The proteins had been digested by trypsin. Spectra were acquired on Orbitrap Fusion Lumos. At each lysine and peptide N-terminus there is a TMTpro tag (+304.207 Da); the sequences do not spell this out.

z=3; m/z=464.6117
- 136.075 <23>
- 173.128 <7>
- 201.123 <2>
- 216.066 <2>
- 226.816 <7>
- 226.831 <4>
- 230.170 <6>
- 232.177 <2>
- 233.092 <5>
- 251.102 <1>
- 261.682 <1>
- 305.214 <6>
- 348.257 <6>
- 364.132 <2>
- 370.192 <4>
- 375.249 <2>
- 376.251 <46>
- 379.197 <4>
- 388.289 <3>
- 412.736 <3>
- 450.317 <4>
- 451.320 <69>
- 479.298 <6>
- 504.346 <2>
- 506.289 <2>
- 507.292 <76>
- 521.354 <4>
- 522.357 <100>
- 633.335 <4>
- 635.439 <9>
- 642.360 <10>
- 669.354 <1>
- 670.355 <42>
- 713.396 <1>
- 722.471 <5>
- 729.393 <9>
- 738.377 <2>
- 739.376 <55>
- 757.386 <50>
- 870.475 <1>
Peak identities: imm(Y) (136.075), int. SI-28 (173.128), int. SI (201.123), int. YS-18 (233.092), int. YS (251.102), y(2)^2+ (261.682), cleaved tag (305.214), a(1) (348.257), b(1) (376.251), y(1) (451.320), a(2) (479.298), y(2)-18 (504.346), b(2) (507.292), y(2) (522.357), y(3) (635.439), a(3) (642.360), b(3) (670.355), y(4) (722.471), a(4) (729.393), b(4)-18 (739.376), b(4) (757.386), b(5) (870.475)
Putative IDs: {"AMYSIAK": "99%"}
Modified residues: only the fixed ones
Formula: C51[13C]14H108N10[15N]4O16S
Error: -0.5 ppm
Explained intensity: 90%
Cleavages seen: 6 of 6
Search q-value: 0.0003